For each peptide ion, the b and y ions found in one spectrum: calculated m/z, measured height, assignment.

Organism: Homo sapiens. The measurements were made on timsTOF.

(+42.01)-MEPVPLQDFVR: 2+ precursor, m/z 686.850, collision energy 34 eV
303.10 18 b(2)
400.15 21 b(3)
421.26 11 y(3)
499.22 4 b(4)
536.28 7 y(4)
664.34 29 y(5)
777.43 8 y(6)
874.48 100 y(7)
973.55 7 y(8)
1070.60 26 y(9)
1099.51 4 b(9)
1199.64 2 y(10)

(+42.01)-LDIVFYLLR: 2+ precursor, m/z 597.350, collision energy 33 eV
271.13 100 b(2)
384.21 60 b(3)
483.28 78 b(4)
564.35 84 y(4)
630.35 83 b(5)
711.42 64 y(5)
810.49 86 y(6)
923.57 51 y(7)
1038.60 50 y(8)

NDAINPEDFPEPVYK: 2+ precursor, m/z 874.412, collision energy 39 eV
230.08 32 b(2)
301.11 100 b(3)
310.18 68 y(2)
414.20 24 b(4)
506.30 20 y(4)
528.24 86 b(5)
625.29 30 b(6)
732.39 56 y(6)
869.36 47 b(8)
879.46 55 y(7)
994.49 64 y(8)
1016.43 32 b(9)
1220.58 31 y(10)
1242.53 21 b(11)
1334.63 32 y(11)
1447.71 28 y(12)

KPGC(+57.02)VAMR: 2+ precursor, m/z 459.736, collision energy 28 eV
226.15 17 b(2)
377.20 29 y(3)
443.21 32 b(4)
476.26 23 y(4)
542.28 32 b(5)
613.31 16 b(6)
636.30 15 y(5)
693.32 64 y(6)
744.35 12 b(7)
790.37 100 y(7)

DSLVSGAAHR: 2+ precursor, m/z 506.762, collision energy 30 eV
203.07 4 b(2)
312.18 4 y(2)
316.15 16 b(3)
383.21 9 y(3)
415.22 6 b(4)
454.25 9 y(4)
502.25 2 b(5)
511.27 28 y(5)
559.27 4 b(6)
598.31 100 y(6)
630.31 5 b(7)
697.37 43 y(7)
701.35 4 b(8)
810.46 5 y(8)
838.41 3 b(9)